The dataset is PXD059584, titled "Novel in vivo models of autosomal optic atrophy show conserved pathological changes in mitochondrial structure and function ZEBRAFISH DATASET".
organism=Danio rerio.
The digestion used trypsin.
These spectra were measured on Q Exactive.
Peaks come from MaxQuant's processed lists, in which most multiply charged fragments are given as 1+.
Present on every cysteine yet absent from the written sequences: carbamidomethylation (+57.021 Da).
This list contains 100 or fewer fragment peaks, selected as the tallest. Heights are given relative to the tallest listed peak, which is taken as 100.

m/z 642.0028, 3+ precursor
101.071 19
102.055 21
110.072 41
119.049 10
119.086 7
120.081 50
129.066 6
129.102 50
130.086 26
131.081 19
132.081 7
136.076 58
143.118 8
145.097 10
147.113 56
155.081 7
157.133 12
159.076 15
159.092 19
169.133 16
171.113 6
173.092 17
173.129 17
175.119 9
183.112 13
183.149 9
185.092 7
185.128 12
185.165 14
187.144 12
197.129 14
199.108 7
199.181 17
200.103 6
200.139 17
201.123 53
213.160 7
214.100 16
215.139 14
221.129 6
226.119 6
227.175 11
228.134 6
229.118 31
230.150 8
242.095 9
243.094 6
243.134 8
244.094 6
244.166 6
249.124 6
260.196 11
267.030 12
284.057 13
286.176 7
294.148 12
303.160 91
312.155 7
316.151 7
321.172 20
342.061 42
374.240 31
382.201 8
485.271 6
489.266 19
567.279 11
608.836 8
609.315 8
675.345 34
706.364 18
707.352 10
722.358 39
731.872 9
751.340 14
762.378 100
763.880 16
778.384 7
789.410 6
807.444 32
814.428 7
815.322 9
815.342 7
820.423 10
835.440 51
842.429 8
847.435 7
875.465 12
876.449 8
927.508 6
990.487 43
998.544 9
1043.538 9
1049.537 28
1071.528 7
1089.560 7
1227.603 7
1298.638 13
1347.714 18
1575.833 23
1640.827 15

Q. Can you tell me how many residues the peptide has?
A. It has 19 residues.

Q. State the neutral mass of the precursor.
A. With 1.00728 as the proton mass, (m/z − 1.00728) × 3 = 1922.987 Da.

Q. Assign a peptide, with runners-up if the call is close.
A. SAIAHQGGLVDLSWDGGLK
Chance of being right: 99%
Also possible: nothing close

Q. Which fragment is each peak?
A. immonium Q 101.071 | immonium H 110.072 | y1-H2O 129.102 | y1-NH3 130.086 | a2 131.081 | y1 147.113 | b2 159.076 | immonium W 159.092 | internal-GGL 228.134 | a3 244.166 | y2 260.196 | internal-DLS 316.151 | y4 374.240 | y5 489.266 | y6 675.345 | b8 722.358 | y7 762.378 | a9 807.444 | b9 835.440 | y8 875.465 | y9 990.487 | b11 1049.537 | y10 1089.560

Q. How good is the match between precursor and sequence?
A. +0.8 ppm, based on a calculated m/z of 642.0023.

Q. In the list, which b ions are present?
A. b2, b8, b9 and b11.

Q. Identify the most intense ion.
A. The ion at m/z 762.378 is y7, corresponding to the last 7 residues (SWDGGLK), charge 1+.

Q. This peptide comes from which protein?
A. Glycerol-3-phosphate acyltransferase 3 (gpat3, Q6DG38), residues 398 to 416.